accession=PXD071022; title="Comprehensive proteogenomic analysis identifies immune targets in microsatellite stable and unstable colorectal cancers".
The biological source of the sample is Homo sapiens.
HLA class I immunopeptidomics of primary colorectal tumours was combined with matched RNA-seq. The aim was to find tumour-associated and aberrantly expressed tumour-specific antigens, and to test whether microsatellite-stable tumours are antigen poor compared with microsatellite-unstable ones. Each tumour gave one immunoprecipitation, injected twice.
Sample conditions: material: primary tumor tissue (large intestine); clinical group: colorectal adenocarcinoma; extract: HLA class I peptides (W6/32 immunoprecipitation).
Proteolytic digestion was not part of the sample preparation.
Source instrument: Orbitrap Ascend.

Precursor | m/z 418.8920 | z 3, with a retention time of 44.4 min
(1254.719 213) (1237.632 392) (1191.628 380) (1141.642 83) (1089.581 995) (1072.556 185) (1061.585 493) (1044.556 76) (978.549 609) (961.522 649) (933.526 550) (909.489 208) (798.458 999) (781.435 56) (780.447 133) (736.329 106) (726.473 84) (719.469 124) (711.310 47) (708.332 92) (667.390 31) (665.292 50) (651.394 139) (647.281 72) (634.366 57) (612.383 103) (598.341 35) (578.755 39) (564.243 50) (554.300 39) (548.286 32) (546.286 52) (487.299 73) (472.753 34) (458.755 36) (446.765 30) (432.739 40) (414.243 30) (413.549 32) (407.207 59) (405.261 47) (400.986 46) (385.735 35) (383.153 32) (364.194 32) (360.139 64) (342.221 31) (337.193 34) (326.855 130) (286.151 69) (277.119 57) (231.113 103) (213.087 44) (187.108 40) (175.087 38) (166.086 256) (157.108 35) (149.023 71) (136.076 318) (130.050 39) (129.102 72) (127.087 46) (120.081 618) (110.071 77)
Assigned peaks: 166.086 is y1 +F | 286.151 is b2 +RE | 414.243 is b3 +K | 342.221 is b5++ +LR | 798.458 is b6 +D | 961.522 is b7 +Y | 1089.581 is b8 +Q | 277.119 is y2-NH3 | 711.310 is y5-NH3 | 780.447 is b6-H2O | 781.435 is b6-NH3 | 472.753 is b7-NH3++ | 1072.556 is b8-NH3 | 933.526 is a7 | 1061.585 is a8 | 548.286 is internal LRDY | 120.081 is F immonium | 136.076 is Y immonium
Plausible peptides:
1. REKLRDYQF: 99%
Modified residues: none
Molecular formula: C56H87N17O16
Calculated monoisotopic mass: 1253.6517 Da
Cleavages seen: 6 of 8
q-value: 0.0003
Order not shown by the fragments: R1-E2, L4-R5